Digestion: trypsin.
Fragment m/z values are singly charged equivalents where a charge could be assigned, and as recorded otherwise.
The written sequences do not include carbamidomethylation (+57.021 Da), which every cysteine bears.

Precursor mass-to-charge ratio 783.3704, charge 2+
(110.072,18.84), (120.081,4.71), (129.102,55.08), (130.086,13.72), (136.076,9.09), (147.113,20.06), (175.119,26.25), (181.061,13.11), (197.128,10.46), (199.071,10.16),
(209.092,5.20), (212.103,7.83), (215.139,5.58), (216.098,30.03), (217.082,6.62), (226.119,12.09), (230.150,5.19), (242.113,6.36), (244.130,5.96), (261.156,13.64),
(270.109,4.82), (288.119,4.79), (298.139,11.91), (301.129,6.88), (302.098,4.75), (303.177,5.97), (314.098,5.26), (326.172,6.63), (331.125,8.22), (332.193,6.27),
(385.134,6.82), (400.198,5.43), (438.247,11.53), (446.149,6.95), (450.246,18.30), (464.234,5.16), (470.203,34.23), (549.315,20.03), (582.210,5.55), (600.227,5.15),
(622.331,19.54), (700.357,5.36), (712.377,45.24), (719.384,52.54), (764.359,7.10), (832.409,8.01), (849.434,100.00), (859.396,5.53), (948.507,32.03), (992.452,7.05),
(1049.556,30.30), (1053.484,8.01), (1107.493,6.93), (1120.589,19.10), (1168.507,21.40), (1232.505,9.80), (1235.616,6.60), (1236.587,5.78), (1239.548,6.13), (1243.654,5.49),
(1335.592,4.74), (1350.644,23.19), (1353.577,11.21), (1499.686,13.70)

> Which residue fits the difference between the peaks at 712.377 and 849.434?
They sit 137.057 apart, and that matches histidine (H) (residue mass 137.059).

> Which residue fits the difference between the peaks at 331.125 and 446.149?
The match is aspartate (D): gap 115.024, residue mass 115.027.

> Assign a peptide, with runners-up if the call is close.
1. SQDDATVHYVFQR, probability 0.99

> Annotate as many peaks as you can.
y6 (849.434); y5 (712.377); y7 (948.507); y8 (1049.556); b2 (216.098); y1 (175.119); y11 (1350.644); y4 (549.315); y9 (1120.589); immonium H (110.072); y3 (450.246); b2-NH3 (199.071); immonium Y (136.076); b3 (331.125); y6-NH3 (832.409); b4 (446.149); internal HY (301.129); y10 (1235.616); y2 (303.177); internal VHY (400.198); b3-NH3 (314.098); b6-H2O (600.227); internal DAT-H2O (270.109); internal DAT (288.119); internal DDA (302.098); immonium F (120.081)

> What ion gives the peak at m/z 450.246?
m/z 450.246 is y3: the last 3 residues (FQR), charge 1+.

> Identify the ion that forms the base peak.
m/z 849.434 is labelled y6, which refers to the last 6 residues (HYVFQR), charge 1+.